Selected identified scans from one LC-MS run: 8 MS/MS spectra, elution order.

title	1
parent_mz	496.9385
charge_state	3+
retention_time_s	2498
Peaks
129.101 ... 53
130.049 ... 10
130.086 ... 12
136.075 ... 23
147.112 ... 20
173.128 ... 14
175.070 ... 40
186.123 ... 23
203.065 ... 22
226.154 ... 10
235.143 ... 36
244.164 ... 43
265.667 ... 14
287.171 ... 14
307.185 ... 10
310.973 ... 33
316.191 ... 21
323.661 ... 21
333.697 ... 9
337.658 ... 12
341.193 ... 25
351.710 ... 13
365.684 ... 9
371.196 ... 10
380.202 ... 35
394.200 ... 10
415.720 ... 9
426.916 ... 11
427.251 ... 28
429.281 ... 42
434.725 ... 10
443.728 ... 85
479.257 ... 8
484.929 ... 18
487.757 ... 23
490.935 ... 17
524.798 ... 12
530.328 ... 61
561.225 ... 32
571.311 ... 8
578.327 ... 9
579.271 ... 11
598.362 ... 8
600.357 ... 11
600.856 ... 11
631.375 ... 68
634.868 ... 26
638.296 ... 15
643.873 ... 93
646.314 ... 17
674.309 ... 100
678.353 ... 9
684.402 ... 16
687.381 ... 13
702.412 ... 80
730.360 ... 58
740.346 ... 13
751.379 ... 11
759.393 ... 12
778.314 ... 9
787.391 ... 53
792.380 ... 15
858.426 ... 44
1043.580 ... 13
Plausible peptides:
1. DSSDRLIATTGKPK, 0.99
Stretches of unproven order: D1-S2, D4-R5, G11-K12
Matched peaks: [(129.10, "y1-H2O"), (130.09, "y1-NH3"), (147.11, "y1"), (175.07, "a2"), (186.12, "int(GK)"), (203.07, "b2"), (226.15, "y2-H2O"), (244.16, "y2"), (265.67, "y5(2+)"), (287.17, "int(TGK)"), (307.19, "y6-H2O(2+)"), (316.19, "y6(2+)"), (337.66, "b6(2+)"), (351.71, "y7(2+)"), (394.20, "b7(2+)"), (429.28, "y4"), (490.94, "p-H2O(3+)"), (530.33, "y5"), (561.23, "b5"), (600.36, "y11(2+)"), (600.86, "y11(2+) iso1"), (631.38, "y6"), (634.87, "y12-H2O(2+)"), (643.87, "y12(2+)"), (646.31, "a6"), (674.31, "b6"), (684.40, "y7-H2O"), (702.41, "y7"), (759.39, "a7"), (787.39, "b7"), (858.43, "b8")]

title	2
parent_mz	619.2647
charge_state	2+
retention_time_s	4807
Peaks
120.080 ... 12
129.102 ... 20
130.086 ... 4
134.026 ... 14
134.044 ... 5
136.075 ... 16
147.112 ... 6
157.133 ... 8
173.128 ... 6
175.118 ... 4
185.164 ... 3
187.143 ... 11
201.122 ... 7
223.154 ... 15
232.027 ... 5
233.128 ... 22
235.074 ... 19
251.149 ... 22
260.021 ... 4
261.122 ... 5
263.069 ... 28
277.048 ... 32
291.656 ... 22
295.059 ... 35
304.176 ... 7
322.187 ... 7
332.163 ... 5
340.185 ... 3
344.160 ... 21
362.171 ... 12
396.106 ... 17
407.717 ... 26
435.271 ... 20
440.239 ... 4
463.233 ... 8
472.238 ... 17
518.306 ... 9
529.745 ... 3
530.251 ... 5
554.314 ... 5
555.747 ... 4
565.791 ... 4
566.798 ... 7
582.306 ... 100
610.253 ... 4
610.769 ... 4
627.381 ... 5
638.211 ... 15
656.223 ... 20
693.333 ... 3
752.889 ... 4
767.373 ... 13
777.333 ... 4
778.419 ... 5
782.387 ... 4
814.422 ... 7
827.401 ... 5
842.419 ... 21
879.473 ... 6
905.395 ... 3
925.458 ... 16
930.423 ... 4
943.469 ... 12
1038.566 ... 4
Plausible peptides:
1. HIALM[+15.9949]PYTC[+58.0055]D, 0.90
Matched peaks: [(134.04, "y1"), (136.08, "Y immonium"), (223.15, "a2"), (233.13, "int(PY-CO)"), (235.07, "int(TC[+58.0055]-CO)"), (251.15, "b2"), (261.12, "int(PY)"), (263.07, "int(TC[+58.0055])"), (277.05, "y2-H2O"), (291.66, "b5(2+)"), (295.06, "y2"), (304.18, "b3-H2O"), (322.19, "b3"), (332.16, "int(ALM[+15.9949])"), (340.19, "b6(2+)"), (344.16, "int(PYT-H2O)"), (362.17, "int(PYT)"), (396.11, "y3"), (435.27, "b4"), (463.23, "b8-H2O(2+)"), (472.24, "b8(2+)"), (518.31, "b5-CH4SO"), (554.31, "a5"), (582.31, "b5"), (610.25, "p-H2O(2+)"), (638.21, "y5-H2O"), (656.22, "y5"), (778.42, "b7-CH4SO"), (814.42, "a7"), (842.42, "b7"), (879.47, "b8-CH4SO"), (925.46, "b8-H2O"), (943.47, "b8")]

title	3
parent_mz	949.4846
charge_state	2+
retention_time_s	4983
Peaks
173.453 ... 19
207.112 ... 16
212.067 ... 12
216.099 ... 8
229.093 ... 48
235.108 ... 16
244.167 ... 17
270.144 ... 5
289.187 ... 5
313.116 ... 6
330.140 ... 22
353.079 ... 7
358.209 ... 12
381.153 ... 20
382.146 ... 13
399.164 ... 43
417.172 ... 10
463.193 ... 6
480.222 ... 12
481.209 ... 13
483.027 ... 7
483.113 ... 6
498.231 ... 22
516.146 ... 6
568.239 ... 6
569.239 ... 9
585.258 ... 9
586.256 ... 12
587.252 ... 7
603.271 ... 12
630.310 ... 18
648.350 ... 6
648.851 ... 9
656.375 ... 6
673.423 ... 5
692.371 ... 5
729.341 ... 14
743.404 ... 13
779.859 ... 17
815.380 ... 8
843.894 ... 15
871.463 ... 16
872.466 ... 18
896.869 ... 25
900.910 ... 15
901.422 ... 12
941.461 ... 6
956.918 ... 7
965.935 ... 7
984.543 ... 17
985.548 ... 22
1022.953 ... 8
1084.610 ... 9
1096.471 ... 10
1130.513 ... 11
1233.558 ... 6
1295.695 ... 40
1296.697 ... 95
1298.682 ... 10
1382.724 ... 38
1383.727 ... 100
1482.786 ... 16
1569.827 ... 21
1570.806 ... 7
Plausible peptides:
1. NNTSVSPDVIQSANLNPK, 0.99
Stretches of unproven order: P7-V9, A13-L15, P17-K18
Matched peaks: [(212.07, "b2-NH3"), (229.09, "b2"), (244.17, "y2"), (313.12, "b3-NH3"), (330.14, "b3"), (358.21, "y3"), (399.16, "b4-H2O"), (417.17, "b4"), (498.23, "b5-H2O"), (585.26, "b6-H2O"), (603.27, "b6"), (648.35, "y12(2+)"), (648.85, "y12(2+) iso1"), (656.38, "y6"), (743.40, "y7"), (871.46, "y8"), (984.54, "y9"), (1295.70, "y12"), (1382.72, "y13")]

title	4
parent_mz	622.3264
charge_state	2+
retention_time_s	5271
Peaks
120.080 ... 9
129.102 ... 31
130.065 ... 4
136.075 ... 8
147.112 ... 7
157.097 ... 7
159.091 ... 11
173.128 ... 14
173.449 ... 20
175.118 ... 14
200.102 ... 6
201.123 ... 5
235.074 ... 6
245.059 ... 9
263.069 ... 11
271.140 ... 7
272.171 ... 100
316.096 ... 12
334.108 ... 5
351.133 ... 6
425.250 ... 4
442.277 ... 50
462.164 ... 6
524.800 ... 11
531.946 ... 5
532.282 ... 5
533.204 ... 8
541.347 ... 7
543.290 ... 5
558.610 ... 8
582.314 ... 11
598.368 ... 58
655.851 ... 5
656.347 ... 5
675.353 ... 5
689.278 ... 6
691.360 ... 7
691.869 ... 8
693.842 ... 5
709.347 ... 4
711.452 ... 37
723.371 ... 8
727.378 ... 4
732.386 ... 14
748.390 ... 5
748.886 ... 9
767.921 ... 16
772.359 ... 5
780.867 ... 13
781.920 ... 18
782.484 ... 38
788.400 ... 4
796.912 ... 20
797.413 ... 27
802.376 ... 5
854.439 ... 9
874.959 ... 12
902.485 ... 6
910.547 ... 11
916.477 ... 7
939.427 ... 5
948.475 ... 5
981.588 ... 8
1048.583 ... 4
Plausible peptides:
1. C[+58.0055]TAQALGVPIGR, 0.90
Matched peaks: [(175.12, "y1"), (235.07, "a2"), (245.06, "b2-H2O"), (263.07, "b2"), (271.14, "int(AQA)"), (316.10, "b3-H2O"), (334.11, "b3"), (425.25, "y4-NH3"), (442.28, "y4"), (462.16, "b4"), (533.20, "b5"), (541.35, "y5"), (598.37, "y6"), (711.45, "y7"), (782.48, "y8"), (802.38, "b8"), (910.55, "y9"), (981.59, "y10")]

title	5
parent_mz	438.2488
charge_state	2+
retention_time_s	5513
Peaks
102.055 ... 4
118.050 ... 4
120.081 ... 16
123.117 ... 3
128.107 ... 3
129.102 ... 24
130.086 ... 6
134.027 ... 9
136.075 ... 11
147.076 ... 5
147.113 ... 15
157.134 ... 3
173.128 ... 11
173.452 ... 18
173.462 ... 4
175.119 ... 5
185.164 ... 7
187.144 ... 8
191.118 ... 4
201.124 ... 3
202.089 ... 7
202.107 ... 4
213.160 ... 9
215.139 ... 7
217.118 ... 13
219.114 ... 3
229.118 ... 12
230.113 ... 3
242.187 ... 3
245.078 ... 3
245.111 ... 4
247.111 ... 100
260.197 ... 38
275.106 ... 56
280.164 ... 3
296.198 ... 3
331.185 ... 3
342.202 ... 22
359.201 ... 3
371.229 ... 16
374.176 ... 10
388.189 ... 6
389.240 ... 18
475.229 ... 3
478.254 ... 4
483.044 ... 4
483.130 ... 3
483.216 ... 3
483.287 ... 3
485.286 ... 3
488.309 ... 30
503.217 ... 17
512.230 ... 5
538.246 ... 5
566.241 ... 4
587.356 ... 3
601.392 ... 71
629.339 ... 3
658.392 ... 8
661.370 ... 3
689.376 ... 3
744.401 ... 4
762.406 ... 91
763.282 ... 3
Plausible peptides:
1. IC[+58.0055]IVELK, 0.90
Matched peaks: [(102.06, "E immonium"), (129.10, "y1-H2O"), (130.09, "y1-NH3"), (147.11, "y1"), (185.16, "int(IV-CO)"), (201.12, "int(VE-CO)"), (213.16, "int(IV)"), (229.12, "int(VE)"), (242.19, "y2-H2O"), (247.11, "a2"), (260.20, "y2"), (275.11, "b2"), (342.20, "int(IVE)"), (371.23, "y3-H2O"), (374.18, "int(C[+58.0055]IV)"), (388.19, "b3"), (389.24, "y3"), (488.31, "y4"), (503.22, "int(C[+58.0055]IVE)"), (601.39, "y5"), (744.40, "y6-H2O"), (762.41, "y6")]

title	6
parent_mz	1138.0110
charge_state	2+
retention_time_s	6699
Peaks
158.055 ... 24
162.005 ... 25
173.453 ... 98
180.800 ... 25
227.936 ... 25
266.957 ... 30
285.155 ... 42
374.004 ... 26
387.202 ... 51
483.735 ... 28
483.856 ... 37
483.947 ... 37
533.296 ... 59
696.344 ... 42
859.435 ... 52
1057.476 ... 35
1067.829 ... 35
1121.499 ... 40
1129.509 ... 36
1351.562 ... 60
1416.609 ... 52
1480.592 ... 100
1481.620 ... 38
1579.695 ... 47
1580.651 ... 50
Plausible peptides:
1. INGFTYVETEM[+15.9949]DYYTGEVK, 0.90
Stretches of unproven order: I1-G3, F4-Y6, T9-E10, M11-D12, T15-K19
Matched peaks: [(285.16, "b3"), (533.30, "y5"), (696.34, "b6"), (859.44, "y7"), (1121.50, "y9"), (1129.51, "p-NH3(2+)"), (1351.56, "y11"), (1416.61, "b12"), (1480.59, "y12"), (1579.70, "y13")]

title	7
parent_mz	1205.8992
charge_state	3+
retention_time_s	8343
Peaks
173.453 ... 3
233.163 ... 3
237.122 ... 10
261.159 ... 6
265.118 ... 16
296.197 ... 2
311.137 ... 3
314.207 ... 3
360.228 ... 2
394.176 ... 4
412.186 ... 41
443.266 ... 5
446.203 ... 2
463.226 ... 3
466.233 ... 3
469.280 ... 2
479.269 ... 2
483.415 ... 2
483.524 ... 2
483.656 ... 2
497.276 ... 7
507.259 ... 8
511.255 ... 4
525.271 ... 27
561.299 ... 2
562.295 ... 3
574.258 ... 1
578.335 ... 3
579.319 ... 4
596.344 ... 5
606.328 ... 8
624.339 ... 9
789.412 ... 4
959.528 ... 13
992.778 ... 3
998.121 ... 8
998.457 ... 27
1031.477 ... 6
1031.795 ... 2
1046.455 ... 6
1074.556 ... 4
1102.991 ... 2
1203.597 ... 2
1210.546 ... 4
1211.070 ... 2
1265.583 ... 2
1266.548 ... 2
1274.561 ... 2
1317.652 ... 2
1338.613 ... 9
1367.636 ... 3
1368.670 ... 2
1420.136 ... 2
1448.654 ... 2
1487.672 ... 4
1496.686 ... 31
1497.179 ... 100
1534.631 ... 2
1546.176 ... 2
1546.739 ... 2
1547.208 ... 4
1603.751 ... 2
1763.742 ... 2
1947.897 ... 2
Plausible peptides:
1. TYFLVPGYGAQGGTAADLAHC[+58.0055]FNEDGLGAVVNSSR, 0.90
Matched peaks: [(233.16, "int(FL-CO)"), (237.12, "a2"), (261.16, "int(FL)"), (265.12, "b2"), (311.14, "int(YF)"), (360.23, "int(FLV)"), (394.18, "b3-H2O"), (412.19, "b3"), (446.20, "y4-NH3"), (463.23, "y4"), (497.28, "a4"), (507.26, "b4-H2O"), (525.27, "b4"), (562.30, "y5"), (574.26, "int(PGYGAQ)"), (596.34, "a5"), (606.33, "b5-H2O"), (624.34, "b5"), (959.53, "y10"), (1031.48, "y19(2+)"), (1074.56, "y11"), (1203.60, "y12"), (1487.67, "y30-H2O(2+)"), (1496.69, "y30(2+)"), (1497.18, "y30(2+) iso1")]

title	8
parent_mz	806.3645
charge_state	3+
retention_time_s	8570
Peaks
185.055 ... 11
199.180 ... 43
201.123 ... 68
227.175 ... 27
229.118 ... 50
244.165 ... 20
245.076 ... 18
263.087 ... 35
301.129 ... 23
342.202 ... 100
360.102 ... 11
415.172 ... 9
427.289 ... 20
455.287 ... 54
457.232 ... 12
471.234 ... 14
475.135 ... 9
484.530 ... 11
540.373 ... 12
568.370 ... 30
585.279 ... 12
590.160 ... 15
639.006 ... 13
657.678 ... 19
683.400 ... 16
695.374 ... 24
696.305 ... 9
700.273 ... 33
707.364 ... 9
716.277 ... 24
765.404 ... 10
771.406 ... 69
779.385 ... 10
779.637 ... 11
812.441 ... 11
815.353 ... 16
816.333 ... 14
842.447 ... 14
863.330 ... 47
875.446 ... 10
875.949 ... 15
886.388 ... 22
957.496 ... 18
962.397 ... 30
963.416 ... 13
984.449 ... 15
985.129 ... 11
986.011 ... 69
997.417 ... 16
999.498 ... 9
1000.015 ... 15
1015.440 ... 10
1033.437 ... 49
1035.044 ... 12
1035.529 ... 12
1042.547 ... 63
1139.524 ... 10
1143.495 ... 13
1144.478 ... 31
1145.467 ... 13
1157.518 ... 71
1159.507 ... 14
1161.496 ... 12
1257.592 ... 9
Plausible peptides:
1. ILDLLDEDDDVQAVYHNWDE, 0.99
Stretches of unproven order: H16-W18, D19-E20
Matched peaks: [(199.18, "a2"), (201.12, "int(LD-CO)"), (227.18, "b2"), (229.12, "int(LD)"), (245.08, "y2-H2O"), (263.09, "y2"), (301.13, "int(YH)"), (342.20, "b3"), (360.10, "int(DED)"), (415.17, "int(YHN)"), (427.29, "a4"), (455.29, "b4"), (457.23, "int(DLLD)"), (471.23, "int(AVYH)"), (540.37, "a5"), (568.37, "b5"), (683.40, "b6"), (700.27, "y5"), (812.44, "b7"), (863.33, "y6"), (962.40, "y7"), (1033.44, "y8"), (1139.52, "b10-H2O"), (1143.50, "y9-H2O"), (1144.48, "y9-NH3"), (1157.52, "b10"), (1161.50, "y9")]

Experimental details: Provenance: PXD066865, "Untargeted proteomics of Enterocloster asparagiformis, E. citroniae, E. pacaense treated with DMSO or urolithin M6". Conditions of this sample: material: cell lysate; treatment: vehicle (DMSO); time: 4 h. The digest was prepared with trypsin. Instrument for these spectra: Orbitrap Fusion.